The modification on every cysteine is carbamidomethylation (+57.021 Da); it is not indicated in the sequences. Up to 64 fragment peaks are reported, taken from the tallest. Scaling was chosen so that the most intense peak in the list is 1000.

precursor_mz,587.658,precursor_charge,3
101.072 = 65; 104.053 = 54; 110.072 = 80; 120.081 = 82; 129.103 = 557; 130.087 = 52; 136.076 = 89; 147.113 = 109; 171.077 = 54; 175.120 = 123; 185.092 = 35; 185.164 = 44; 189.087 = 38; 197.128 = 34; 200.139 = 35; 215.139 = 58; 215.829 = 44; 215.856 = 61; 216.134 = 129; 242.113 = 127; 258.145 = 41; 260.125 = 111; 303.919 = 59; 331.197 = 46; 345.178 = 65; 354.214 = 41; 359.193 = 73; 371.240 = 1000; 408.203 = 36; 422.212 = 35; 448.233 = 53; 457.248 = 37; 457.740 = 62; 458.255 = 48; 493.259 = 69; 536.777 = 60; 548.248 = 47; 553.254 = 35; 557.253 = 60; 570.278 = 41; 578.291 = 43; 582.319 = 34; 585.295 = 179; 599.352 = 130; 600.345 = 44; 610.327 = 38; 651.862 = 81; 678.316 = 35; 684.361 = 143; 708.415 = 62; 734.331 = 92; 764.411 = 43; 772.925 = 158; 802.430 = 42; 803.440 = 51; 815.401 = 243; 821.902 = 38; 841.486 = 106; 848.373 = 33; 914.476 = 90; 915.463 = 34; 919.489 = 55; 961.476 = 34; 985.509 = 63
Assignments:
101.07 → Imm-Q
120.08 → b3-H2O++
175.12 → y1
200.14 → b2
610.33 → b11++
841.49 → y8
Suggested sequence: KAGTCRVFISVAPQAR
Estimated confidence: 65%
Could also be: SKEISQFVNKPNLQK selected as M+1 (prob. 15%); another sequence or form (prob. 20%)
Different peptides fit this precursor.

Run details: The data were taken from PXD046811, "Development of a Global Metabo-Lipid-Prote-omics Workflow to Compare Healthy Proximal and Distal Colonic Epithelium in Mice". Material from Mus musculus was analysed. Conditions of this sample: genotype: wild type; health: healthy. Peptides were produced with trypsin as the protease. The peptide ions were fragmented by HCD; the mass spectrometer was Q Exactive HF-X.